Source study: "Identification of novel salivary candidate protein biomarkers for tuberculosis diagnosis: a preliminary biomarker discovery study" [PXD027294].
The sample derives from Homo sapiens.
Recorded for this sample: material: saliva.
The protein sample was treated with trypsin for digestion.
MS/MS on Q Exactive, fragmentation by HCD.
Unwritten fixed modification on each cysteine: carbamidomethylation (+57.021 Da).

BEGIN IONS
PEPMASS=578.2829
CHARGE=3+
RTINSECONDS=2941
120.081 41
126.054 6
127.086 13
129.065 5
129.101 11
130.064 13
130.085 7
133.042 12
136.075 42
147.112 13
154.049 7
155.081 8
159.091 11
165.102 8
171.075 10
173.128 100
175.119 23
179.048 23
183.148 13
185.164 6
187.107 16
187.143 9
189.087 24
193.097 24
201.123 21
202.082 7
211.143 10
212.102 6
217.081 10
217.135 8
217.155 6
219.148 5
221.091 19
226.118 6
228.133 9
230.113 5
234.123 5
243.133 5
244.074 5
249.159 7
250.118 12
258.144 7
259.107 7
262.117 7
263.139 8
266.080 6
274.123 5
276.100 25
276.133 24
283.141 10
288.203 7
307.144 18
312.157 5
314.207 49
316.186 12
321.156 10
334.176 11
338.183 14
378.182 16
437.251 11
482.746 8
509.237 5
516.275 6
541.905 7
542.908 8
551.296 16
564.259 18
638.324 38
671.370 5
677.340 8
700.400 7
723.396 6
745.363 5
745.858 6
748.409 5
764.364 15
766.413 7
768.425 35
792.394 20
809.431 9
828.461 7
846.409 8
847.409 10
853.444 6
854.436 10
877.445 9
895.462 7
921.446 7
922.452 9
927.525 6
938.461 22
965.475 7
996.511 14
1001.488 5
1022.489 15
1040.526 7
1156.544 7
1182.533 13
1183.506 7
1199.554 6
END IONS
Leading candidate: SIGYLCTEK[Carbamyl]SNVYR - about even / [Carbamyl]-SIGYLCTEKSNVYR - less likely
The doubt is over which residue is modified.
Annotated peaks (first sequence): 173.128 a2, 136.075 Imm-Y, 638.324 y5, 175.119 y1, 938.461 y7, 201.123 b2, 792.394 y6-NH3, 551.296 y4, 1022.489 y8-NH3, 338.183 y2, 1182.533 b10, 133.042 Imm-C(cam), 334.176 internal IGY, 437.251 y3, 321.156 y2-NH3, 809.431 y6, 921.446 y7-NH3, 258.144 b3, 1199.554 y9, 516.275 b5-H2O